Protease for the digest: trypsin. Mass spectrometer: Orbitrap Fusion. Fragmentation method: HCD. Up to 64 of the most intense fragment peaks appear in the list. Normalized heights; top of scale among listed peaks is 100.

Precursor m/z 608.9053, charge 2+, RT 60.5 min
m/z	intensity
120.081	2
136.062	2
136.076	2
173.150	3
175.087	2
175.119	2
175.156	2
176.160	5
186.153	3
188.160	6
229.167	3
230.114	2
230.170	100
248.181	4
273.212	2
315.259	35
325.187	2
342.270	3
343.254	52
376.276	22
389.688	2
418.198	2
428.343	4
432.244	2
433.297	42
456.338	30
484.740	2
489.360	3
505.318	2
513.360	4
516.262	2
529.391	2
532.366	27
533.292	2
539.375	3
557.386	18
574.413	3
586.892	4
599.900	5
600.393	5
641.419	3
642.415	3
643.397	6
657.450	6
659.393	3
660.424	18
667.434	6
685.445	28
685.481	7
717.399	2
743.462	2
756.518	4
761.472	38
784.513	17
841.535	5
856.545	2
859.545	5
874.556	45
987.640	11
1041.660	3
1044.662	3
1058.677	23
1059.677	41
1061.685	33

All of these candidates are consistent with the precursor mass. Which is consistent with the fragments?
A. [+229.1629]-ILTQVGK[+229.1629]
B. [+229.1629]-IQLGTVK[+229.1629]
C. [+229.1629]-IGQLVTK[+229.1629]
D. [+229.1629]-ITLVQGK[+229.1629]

Candidate A: [+229.1629]-ILTQVGK[+229.1629].

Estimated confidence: 0.99
Interpreted peaks:
- 376.28: y1
- 433.30: y2
- 532.37: y3
- 660.42: y4
- 761.47: y5
- 874.56: y6
- 343.25: b1
- 456.34: b2
- 557.39: b3
- 685.45: b4
- 784.51: b5
- 841.54: b6
- 642.42: y4-H2O
- 643.40: y4-NH3
- 743.46: y5-H2O
- 856.55: y6-H2O
- 539.38: b3-H2O
- 667.43: b4-H2O
- 315.26: a1
- 428.34: a2
- 529.39: a3
- 657.45: a4
- 756.52: a5
- 599.90: precursor-H2O^2+
- 600.39: precursor-NH3^2+
- 230.11: internal TQ
- 230.17: cleaved tag